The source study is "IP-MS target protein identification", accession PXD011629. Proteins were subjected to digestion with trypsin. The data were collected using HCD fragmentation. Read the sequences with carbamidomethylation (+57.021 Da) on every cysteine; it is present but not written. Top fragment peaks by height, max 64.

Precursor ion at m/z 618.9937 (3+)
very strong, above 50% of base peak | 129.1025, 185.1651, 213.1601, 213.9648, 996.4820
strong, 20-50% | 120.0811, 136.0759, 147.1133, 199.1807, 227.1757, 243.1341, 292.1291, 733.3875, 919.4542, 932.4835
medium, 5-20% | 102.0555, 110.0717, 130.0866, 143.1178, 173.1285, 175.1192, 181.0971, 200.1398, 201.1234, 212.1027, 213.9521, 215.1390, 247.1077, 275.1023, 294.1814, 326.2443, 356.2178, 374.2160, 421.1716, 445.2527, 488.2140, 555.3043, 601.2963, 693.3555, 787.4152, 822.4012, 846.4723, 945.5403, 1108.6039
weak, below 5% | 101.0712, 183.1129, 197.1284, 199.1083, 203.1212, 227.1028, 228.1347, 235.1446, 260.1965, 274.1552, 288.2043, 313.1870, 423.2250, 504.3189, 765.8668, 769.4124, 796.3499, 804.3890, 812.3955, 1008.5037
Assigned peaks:
147.1133  y1 +K
423.2250  y3 +FE
812.3955  y6 +KNM[+15.9949]
996.4820  y8 +PS
213.1601  b2 +IV
326.2443  b3 +I
129.1025  y1-H2O
130.0866  y1-NH3
932.4835  y8-CH4SO
185.1651  a2
313.1870  internal-PSK
356.2178  internal-ILE
421.1716  internal-EYQ
101.0712  Q immonium
102.0555  E immonium
120.0811  F immonium
136.0759  Y immonium
Ranking:
* IVILEYQPSKNM[+15.9949]FEK [90%]
Elemental formula: C85H135N19O25S; Taxon: Homo sapiens; Precursor neutral mass: 1853.959 Da; Residues whose order the peaks leave open: I1-V2, L4-Q7, P8-S9, K10-M12, F13-E14
Probable co-eluting peptide: LKTEDSLM[+15.9949]PEEEFLR, 3+, precursor 618.30. Ions: y1 175.1192, y2 288.2043, y5 693.3555, b7 787.4152, y6 822.4012, y7 919.4542